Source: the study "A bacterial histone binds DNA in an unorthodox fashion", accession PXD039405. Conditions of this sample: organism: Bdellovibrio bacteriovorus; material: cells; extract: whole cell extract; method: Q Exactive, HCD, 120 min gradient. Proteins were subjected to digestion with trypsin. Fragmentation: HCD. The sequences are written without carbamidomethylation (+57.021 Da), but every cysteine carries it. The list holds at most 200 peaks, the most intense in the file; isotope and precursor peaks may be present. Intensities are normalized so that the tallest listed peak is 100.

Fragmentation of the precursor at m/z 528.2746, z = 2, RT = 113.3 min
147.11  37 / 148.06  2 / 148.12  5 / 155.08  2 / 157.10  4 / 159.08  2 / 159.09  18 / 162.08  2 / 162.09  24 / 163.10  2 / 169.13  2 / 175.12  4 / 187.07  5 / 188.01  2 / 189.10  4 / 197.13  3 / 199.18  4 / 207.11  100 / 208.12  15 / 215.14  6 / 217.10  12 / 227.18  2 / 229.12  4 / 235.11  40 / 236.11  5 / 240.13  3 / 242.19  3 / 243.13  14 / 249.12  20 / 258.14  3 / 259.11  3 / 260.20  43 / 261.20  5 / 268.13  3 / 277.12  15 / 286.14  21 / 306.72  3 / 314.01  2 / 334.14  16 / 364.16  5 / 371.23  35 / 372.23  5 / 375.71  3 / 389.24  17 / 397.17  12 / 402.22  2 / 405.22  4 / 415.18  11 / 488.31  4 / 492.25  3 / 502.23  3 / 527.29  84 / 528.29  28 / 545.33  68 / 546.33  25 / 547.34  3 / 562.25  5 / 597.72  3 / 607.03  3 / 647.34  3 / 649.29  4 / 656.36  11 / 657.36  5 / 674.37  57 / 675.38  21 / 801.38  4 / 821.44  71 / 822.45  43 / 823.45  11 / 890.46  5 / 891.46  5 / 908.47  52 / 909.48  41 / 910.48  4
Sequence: FSFEGVELK - 0.99
Organism: Bdellovibrio bacteriovorus; Observed mass: 1054.535 Da
Explained peaks:
147.11 → y1
148.12 → y1 isotope
157.10 → internal GV
187.07 → internal EG
207.11 → a2
208.12 → a2 isotope
215.14 → internal EL-28
217.10 → b2-18
229.12 → internal VE
235.11 → b2
236.11 → b2 isotope
242.19 → y2-18
243.13 → internal EL
249.12 → internal FE-28
259.11 → internal FE-18
260.20 → y2
261.20 → y2 isotope
268.13 → internal EGV-18
277.12 → internal FE
286.14 → internal EGV
334.14 → internal FEG
371.23 → y3-18
372.23 → y3-18 isotope
389.24 → y3
402.22 → y7-18^2
415.18 → internal EGVE
488.31 → y4
545.33 → y5
546.33 → y5 isotope
547.34 → y5 2nd isotope
656.36 → y6-18
657.36 → y6-18 isotope
674.37 → y6
675.38 → y6 isotope
821.44 → y7
822.45 → y7 isotope
823.45 → y7 2nd isotope
890.46 → y8-18
891.46 → y8-18 isotope
908.47 → y8
909.48 → y8 isotope
910.48 → y8 2nd isotope